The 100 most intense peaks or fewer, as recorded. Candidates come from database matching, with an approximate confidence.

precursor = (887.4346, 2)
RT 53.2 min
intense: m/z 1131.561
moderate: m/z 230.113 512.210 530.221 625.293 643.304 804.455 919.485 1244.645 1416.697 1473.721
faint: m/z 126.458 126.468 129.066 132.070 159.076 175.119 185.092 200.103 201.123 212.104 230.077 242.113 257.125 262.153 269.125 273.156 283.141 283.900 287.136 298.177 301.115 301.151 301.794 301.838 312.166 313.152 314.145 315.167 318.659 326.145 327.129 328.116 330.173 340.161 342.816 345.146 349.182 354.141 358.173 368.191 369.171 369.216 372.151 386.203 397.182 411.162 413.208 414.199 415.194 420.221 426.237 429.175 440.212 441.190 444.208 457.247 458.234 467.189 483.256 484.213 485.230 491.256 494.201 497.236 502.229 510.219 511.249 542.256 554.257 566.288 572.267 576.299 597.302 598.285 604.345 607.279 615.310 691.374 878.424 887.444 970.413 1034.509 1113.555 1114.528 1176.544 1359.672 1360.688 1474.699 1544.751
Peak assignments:
  129.066 internal-GA
  159.076 b2
  175.119 y1
  200.103 internal-GAA
  201.123 internal-IS
  212.104 b3-H2O
  230.077 internal-GGD
  230.113 b3
  257.125 internal-GAAG
  262.153 y2
  273.156 a4
  283.141 b4-H2O
  301.115 internal-AGGD
  301.151 b4
  328.116 internal-PDD
  340.161 b5-H2O
  349.182 y3
  358.173 b5
  397.182 b6-H2O
  415.194 b6
  420.221 y4
  491.256 y5
  512.210 b7-H2O
  530.221 b7
  566.288 y11++
  604.345 y6
  615.310 a8
  625.293 b8-H2O
  643.304 b8
  691.374 y7
  804.455 y8
  878.424 precursor-H2O++
  919.485 y9
  970.413 b11
  1034.509 y10
  1113.555 y11-H2O
  1114.528 y11-NH3
  1131.561 y11
  1244.645 y12
  1359.672 y13
  1416.697 y14
  1473.721 y15
  1544.751 y16
Interpretation: TGAAGGDIPDDISIAASSR
Probability: 99%
Precursor error: +0.3 ppm
Matched intensity: 87%
Bonds covered: 17 of 18
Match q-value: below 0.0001
Residues whose order the peaks leave open: T1-G2

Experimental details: Species sampled: Sordaria macrospora. Protease: trypsin.